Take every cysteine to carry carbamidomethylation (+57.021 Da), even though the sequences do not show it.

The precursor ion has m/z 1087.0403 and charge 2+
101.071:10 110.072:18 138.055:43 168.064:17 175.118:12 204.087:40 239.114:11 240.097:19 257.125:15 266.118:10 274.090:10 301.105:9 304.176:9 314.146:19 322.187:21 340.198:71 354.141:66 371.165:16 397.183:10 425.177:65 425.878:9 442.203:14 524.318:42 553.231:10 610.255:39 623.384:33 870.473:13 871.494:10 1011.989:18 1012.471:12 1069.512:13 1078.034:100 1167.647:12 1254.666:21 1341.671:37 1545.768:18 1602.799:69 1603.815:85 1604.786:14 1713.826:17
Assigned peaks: y3 (340.198); y5 (524.318); y6 (623.384); y11 (1167.647); y12 (1254.666); y15 (1545.768); y16 (1602.799); b2 (257.125); b3 (371.165); b4 (442.203); y3-H2O (322.187); y17-NH3 (1713.826); b2-H2O (239.114); b2-NH3 (240.097); b3-NH3 (354.141); b4-NH3 (425.177); b5-NH3 (553.231); b6-NH3 (610.255); b20-H2O++ (1011.989); b20-NH3++ (1012.471); a1 (101.071); prec-NH3++ (1078.034); internal-QNA (314.146); Imm-H (110.072); y16 13C (1603.815)
ID: QQNAQGGFSSTQDTVVALHAL as its M+1 isotope
Certainty: 90%
Chemical formula: C92H146N28O33 | Calculated monoisotopic mass: 2171.0607 Da | Explained intensity: 76% | Backbone bonds with an ion: 10 of 20 | Measured neutral mass: 2172.066 Da (M+1 peak) | Residues the ladder does not order: G7-S9, T11-V15, A17-L18, H19-L21

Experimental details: Origin (species): Homo sapiens. Experimental condition: fraction: 05. Fragmentation used: HCD.